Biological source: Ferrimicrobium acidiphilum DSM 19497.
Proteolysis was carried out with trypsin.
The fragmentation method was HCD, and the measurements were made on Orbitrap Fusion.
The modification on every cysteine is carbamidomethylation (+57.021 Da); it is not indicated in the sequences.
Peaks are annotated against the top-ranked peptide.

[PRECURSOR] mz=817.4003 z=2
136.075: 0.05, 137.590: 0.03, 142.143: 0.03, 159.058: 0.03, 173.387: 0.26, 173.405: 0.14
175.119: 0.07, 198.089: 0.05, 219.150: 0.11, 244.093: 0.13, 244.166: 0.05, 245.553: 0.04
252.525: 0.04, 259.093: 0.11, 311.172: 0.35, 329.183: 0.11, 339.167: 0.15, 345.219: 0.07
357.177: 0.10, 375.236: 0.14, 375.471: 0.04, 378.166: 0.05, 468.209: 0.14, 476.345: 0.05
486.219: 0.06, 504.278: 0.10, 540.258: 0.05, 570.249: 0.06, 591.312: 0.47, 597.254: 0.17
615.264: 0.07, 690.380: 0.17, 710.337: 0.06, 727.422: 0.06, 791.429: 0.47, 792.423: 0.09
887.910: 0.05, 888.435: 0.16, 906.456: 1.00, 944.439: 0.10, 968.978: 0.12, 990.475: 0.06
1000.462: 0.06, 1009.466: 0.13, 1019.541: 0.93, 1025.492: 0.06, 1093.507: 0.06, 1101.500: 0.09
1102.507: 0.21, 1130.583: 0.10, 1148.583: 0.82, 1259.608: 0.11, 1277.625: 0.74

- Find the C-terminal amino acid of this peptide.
  R, arginine.

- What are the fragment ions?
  {"175.119": "y1", "375.236": "y3", "504.278": "y4", "591.312": "y5", "690.380": "y6", "791.429": "y7", "906.456": "y8", "1019.541": "y9", "1148.583": "y10", "1277.625": "y11", "244.093": "b3", "357.177": "b4", "486.219": "b5", "615.264": "b6", "1130.583": "y10-H2O", "1259.608": "y11-H2O", "339.167": "b4-H2O", "468.209": "b5-H2O", "597.254": "b6-H2O", "710.337": "b7-H2O", "329.183": "a4", "259.093": "internal EE"}

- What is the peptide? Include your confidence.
  EGGLEELDTVSESLR 99%

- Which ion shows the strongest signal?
  m/z 906.456 = y8; the last 8 residues (DTVSESLR), charge 1+.

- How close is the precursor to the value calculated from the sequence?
  Calculated m/z: 817.3994; error: +1.1 ppm.

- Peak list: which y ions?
  y1, y3, y4, y5, y6, y7, y8, y9, y10 and y11.